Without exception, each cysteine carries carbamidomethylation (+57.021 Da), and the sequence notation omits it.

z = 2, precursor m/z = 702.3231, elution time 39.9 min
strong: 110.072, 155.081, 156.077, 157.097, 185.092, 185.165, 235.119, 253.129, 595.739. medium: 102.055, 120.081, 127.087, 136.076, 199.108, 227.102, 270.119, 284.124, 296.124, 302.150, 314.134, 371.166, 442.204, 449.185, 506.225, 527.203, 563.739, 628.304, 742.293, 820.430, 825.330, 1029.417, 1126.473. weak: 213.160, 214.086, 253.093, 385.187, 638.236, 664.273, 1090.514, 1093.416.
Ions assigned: {"y1": 156.077, "y2": 270.119, "y3": 371.166, "y4": 442.204, "y6": 628.304, "y10": 1090.514, "b2": 185.092, "b3": 314.134, "y2-NH3": 253.093, "b3-H2O": 296.124, "a2": 157.097, "internal PEG": 284.124, "E immonium": 102.055, "H immonium": 110.072, "Y immonium": 136.076}
Suggested sequence: SPEGYEISVATNH
Estimated confidence: 0.99
Modifications: none
Calculated monoisotopic mass: 1402.6365 Da
Precursor mass error: -3.4 ppm
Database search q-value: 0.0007
Precursor neutral mass: 1402.632 Da
Termini: one end was not made by the enzyme
Order not shown by the fragments: S1-P2, G4-I7, S8-V9

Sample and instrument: The analysed material came from Synechococcus elongatus PCC 7942 = FACHB-805. The sample: strain: PCC 7942; material: isolated thylakoid membranes; genotype: wild type; medium: BG11; treatment: growth light (40 µmol photons m-2 s-1); time: 14 days. Protein cleavage by trypsin. Mass spectrometer used: Q Exactive.